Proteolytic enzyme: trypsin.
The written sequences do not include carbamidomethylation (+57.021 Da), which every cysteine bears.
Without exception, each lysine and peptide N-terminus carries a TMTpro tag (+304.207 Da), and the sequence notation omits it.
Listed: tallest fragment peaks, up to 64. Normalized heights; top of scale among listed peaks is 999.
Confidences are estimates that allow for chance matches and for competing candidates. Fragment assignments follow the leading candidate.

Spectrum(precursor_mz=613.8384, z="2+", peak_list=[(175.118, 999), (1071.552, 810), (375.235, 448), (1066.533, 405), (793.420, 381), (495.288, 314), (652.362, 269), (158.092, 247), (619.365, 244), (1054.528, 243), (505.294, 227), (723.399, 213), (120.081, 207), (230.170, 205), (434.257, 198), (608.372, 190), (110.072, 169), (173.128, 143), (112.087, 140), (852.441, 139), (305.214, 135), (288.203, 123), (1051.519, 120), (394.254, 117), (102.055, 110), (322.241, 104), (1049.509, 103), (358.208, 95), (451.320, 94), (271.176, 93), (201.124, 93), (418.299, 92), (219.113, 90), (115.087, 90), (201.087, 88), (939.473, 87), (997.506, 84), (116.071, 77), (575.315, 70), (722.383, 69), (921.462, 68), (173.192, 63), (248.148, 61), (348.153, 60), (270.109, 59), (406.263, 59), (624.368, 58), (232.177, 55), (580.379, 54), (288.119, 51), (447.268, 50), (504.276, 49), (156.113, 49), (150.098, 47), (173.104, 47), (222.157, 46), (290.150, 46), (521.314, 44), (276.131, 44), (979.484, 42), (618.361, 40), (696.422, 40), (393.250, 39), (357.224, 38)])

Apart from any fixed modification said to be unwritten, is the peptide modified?
No, none to report.

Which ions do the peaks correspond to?
102.055 imm. E | 112.087 imm. R-NH3 | 120.081 imm. F | 158.092 y1-NH3 | 173.128 int. SL-CO | 175.118 y1 | 201.087 int. AE | 201.124 int. SL | 219.113 int. AF | 270.109 int. AES-H2O | 271.176 y2-NH3 | 288.119 int. AES | 288.203 y2 | 290.150 int. AFA | 305.214 tag ion | 348.153 int. FAE | 357.224 y3-H2O | 358.208 y3-NH3 | 375.235 y3 | 406.263 a1 | 434.257 b1 | 504.276 y4 | 505.294 b2 | 575.315 y5 | 624.368 a3 | 652.362 b3 | 722.383 y6 | 723.399 b4 | 793.420 y7 | 852.441 b5 | 921.462 b6-H2O | 939.473 b6

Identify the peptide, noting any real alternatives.
EAFAESLR
Est. probability: 99%

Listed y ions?
y1, y2, y3, y4, y5, y6 and y7.